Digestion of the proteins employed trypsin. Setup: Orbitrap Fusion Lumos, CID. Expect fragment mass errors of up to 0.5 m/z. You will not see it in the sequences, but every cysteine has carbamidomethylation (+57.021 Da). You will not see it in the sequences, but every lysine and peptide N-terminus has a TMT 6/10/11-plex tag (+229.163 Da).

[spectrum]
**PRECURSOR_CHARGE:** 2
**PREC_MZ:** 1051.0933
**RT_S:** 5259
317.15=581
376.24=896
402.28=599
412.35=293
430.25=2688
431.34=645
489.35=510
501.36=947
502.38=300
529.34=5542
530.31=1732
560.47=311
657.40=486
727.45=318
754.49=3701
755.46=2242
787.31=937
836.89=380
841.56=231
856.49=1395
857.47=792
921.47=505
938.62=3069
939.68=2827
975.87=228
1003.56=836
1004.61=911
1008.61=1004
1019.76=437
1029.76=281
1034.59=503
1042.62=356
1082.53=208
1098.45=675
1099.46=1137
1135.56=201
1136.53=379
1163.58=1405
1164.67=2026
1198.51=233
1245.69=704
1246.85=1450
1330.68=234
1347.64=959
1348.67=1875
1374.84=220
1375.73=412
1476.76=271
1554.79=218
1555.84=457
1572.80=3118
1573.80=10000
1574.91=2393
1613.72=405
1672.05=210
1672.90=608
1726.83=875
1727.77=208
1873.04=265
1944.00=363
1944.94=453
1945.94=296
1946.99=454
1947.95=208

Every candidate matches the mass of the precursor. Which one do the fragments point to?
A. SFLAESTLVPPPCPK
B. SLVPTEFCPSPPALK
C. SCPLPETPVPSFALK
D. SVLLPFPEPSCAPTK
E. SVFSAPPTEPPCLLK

B (SLVPTEFCPSPPALK).

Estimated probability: 99%
Interpreted peaks: 317.15 -> b1+, 376.24 -> y1+, 402.28 -> a2+, 412.35 -> b2-H2O+, 430.25 -> b2+, 431.34 -> b2+ 13C, 489.35 -> y2+, 501.36 -> a3+, 529.34 -> b3+, 530.31 -> b3+ 13C, 560.47 -> y3+, 657.40 -> y4+, 727.45 -> b5+, 754.49 -> y5+, 755.46 -> y5+ 13C, 787.31 -> y12++, 841.56 -> y6+, 856.49 -> b6+, 857.47 -> b6+ 13C, 921.47 -> y7-NH3+, 938.62 -> y7+, 1003.56 -> b7+, 1135.56 -> a8+, 1163.58 -> b8+, 1245.69 -> y9+, 1330.68 -> b10-NH3+, 1347.64 -> b10+, 1374.84 -> y10+, 1554.79 -> y12-H2O+, 1555.84 -> y12-NH3+, 1572.80 -> y12+